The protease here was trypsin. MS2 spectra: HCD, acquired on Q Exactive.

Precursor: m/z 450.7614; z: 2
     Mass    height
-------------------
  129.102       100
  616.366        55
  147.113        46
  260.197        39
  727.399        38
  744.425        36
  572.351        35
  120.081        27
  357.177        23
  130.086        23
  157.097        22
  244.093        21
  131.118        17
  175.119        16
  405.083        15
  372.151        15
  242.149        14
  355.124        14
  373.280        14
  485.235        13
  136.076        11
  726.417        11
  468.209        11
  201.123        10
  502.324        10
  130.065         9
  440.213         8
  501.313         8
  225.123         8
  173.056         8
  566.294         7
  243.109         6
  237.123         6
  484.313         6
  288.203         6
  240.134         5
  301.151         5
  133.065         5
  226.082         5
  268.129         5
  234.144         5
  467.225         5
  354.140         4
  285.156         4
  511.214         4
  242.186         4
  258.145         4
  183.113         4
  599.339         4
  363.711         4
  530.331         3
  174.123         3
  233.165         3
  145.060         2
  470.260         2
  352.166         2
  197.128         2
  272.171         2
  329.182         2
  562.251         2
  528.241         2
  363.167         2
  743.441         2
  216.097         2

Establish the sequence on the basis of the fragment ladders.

The precursor is at m/z 450.7614, its charge is 2+, and its neutral mass is 899.508 Da.

y ladder, read from the C-terminal end, beginning with water plus a proton (19.018):
y1 147.113: +128.095 = K
y2 260.197: +113.084 = L/I
y3 373.280: +113.083 = L/I
y4 502.324: +129.044 = E
y5 616.366: +114.042 = N
y6 744.425: +128.059 = Q
Gap between the last y ion and the whole peptide (MH+): 156.09 = a gap that fits R, or G + V (order open)

For the b series, read from the N-terminus and start from a proton (1.007):
b 157.097: +156.090 = a gap that fits R, or G + V (order open)
b 285.156: +128.059 = Q
b 528.241: +243.085 = a gap that fits D + Q, or E + N, or G + W (order open)
Last b ion to whole peptide (MH+, less water): 354.26 = a gap, not read here

From these steps alone: (156.090 Da)QNELLK. L = Leu or Ile.

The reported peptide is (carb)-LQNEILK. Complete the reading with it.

156.090 = (carb)-L (calculated 156.090)
Calculated mass 899.508 Da; observed 899.508 Da.

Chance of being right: 85%
Ion assignments:
- 147.11: y1
- 260.20: y2
- 373.28: y3
- 502.32: y4
- 616.37: y5
- 744.43: y6
- 157.10: b1
- 285.16: b2
- 528.24: b4
- 130.09: y1-NH3
- 242.19: y2-H2O
- 484.31: y4-H2O
- 599.34: y5-NH3
- 726.42: y6-H2O
- 727.40: y6-NH3
- 363.71: y6-H2O²⁺
- 268.13: b2-NH3
- 511.21: b4-NH3
- 129.10: a1
- 216.10: internal NE-CO
- 226.08: internal NE-H2O
- 243.11: internal QN
- 244.09: internal NE
- 354.14: internal QNE-H2O
- 357.18: internal NEI
- 372.15: internal QNE
- 470.26: internal NEIL
- 485.24: internal QNEI